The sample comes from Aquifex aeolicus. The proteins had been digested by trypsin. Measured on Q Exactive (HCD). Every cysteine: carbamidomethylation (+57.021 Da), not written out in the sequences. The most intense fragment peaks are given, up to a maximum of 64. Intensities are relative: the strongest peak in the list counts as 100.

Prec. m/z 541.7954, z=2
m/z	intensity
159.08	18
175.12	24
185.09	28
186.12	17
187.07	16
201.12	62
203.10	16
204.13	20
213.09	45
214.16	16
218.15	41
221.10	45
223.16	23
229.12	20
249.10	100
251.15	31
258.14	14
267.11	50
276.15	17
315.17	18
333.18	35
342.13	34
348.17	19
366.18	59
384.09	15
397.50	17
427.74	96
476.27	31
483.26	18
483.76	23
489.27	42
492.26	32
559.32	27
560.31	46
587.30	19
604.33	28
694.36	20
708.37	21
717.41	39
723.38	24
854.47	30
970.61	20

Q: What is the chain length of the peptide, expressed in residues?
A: The peptide has 9 residues.

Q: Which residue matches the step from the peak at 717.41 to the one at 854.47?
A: The gap amounts to 137.06; the matching residue is histidine (H) at residue mass 137.06.

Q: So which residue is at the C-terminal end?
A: Lysine, written K.

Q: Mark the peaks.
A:
  276.15 y2
  476.27 y4
  604.33 y5
  717.41 y6
  854.47 y7
  427.74 y7^2
  492.26 y8^2
  229.12 b2
  366.18 b3
  694.36 b6
  258.14 y2-H2O
  587.30 y5-NH3
  483.26 y8-H2O^2
  483.76 y8-NH3^2
  348.17 b3-H2O
  201.12 a2
  223.16 int HL-CO
  249.10 int EH-H2O
  251.15 int HL
  267.11 int EH

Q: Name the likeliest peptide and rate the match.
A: VEHLQSLEK (very strong)

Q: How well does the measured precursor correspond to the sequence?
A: The m/z calculates to 541.7957, so the error is -0.5 ppm.